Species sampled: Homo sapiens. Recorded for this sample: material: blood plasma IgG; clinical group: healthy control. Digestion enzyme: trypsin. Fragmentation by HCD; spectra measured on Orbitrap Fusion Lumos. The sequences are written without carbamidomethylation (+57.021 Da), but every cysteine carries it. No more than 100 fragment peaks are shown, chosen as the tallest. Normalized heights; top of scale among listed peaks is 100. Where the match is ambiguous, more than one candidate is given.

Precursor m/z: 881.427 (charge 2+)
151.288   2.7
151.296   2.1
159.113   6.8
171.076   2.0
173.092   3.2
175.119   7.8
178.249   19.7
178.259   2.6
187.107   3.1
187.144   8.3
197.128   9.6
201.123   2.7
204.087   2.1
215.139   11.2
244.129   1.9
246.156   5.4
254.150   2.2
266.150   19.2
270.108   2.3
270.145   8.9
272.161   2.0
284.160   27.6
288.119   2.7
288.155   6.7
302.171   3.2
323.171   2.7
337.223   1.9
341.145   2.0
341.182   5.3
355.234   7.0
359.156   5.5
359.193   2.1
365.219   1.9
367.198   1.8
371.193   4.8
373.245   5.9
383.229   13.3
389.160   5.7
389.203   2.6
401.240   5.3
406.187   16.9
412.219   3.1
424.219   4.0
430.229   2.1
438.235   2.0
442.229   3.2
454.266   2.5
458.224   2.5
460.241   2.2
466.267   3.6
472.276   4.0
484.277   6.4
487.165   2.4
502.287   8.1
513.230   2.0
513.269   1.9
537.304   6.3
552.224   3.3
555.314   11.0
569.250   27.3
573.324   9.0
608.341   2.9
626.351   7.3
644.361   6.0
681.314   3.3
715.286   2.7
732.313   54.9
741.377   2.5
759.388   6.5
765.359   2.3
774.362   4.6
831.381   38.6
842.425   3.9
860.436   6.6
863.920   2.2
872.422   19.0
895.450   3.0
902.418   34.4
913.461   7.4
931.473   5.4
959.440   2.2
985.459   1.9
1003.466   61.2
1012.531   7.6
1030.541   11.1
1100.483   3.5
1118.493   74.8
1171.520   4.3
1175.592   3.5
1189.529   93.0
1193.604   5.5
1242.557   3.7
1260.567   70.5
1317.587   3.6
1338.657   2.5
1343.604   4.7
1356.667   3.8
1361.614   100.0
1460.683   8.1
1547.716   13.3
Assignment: no confident match
Observed mass: 1760.839 Da